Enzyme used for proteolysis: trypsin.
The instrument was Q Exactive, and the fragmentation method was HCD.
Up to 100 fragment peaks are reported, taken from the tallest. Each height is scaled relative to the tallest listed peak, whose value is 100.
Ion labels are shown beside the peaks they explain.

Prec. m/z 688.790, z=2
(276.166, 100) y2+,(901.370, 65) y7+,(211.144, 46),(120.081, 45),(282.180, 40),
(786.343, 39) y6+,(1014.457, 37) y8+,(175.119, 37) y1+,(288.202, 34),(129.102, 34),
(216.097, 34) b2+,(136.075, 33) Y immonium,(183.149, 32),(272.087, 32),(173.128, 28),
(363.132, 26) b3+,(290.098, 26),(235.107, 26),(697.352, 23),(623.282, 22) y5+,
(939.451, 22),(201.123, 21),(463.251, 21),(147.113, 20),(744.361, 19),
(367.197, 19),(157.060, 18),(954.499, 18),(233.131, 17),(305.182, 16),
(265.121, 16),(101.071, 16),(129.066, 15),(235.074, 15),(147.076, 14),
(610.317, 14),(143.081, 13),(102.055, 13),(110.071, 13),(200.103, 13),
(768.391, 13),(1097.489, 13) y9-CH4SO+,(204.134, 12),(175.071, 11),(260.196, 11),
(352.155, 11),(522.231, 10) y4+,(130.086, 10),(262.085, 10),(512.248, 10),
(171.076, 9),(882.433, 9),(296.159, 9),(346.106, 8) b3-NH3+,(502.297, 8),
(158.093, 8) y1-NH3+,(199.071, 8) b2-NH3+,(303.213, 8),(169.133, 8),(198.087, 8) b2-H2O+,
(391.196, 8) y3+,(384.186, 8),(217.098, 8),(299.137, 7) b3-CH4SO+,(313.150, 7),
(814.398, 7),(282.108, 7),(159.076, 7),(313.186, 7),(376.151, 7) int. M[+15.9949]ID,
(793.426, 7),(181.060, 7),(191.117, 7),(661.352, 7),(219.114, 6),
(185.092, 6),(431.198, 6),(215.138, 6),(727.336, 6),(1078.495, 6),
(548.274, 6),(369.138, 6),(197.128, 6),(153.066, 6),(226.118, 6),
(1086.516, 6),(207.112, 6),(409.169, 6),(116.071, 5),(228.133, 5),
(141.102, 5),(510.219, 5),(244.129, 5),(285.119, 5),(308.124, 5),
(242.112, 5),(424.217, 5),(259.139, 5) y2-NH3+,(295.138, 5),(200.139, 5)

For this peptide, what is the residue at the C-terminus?
R, that is, arginine.

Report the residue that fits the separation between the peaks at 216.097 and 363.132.
With a residue mass of 147.035, methionine (M) with oxidation matches the gap of 147.035.

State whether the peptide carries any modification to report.
Yes. What should be reported: oxidation on M3.

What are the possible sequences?
1. TNM[+15.9949]IDYTMDTR	90%

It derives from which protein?
Eukaryotic translation initiation factor 3 subunit E (eIF3e, O77410), residues 48 to 58.

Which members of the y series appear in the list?
y1, y2, y3, y4, y5, y6, y7 and y8.